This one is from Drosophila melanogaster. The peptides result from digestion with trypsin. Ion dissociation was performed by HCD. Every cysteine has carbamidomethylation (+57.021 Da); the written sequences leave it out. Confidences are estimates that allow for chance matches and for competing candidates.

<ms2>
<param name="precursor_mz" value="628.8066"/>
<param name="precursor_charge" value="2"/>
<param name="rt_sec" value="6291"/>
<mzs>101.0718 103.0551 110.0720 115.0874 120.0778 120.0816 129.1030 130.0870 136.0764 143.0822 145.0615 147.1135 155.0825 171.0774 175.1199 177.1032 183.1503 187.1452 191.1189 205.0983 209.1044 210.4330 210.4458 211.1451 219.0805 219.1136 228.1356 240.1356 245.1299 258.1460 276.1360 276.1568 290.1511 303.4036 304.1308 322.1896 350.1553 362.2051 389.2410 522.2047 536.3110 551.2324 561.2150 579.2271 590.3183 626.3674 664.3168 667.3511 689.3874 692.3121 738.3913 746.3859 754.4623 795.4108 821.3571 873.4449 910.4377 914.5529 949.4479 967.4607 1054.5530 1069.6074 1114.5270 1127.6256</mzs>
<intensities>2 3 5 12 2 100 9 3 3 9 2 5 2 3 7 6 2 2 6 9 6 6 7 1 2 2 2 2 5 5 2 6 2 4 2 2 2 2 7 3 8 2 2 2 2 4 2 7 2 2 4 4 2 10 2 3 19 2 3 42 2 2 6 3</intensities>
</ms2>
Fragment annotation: a2 115.0874; immonium F 120.0816; y1-H2O 129.1030; y1-NH3 130.0870; b2 143.0822; y1 147.1135; int. FG-CO 177.1032; int. AF-CO 191.1189; int. FG 205.0983; int. AF 219.1136; y2-H2O 258.1460; int. AFG 276.1360; y2 276.1568; b3 290.1511; int. AMF 350.1553; y3 389.2410; y4 536.3110; y5 667.3511; y6 738.3913; y7 795.4108; y8 910.4377; y9-H2O 949.4479; y9 967.4607; y10 1114.5270
Plausible peptides:
1) AAFGN(deam)GAMFIEK, confident, 99%
Modifications: deamidation on N5 | Share of listed intensity explained: 72% | Source protein: Pyruvate carboxylase (Pcb, Q0E9E2) | Position in protein: 228-239 | Taxon: Drosophila melanogaster | Precursor neutral mass: 1255.599 Da | Order taken from the database: none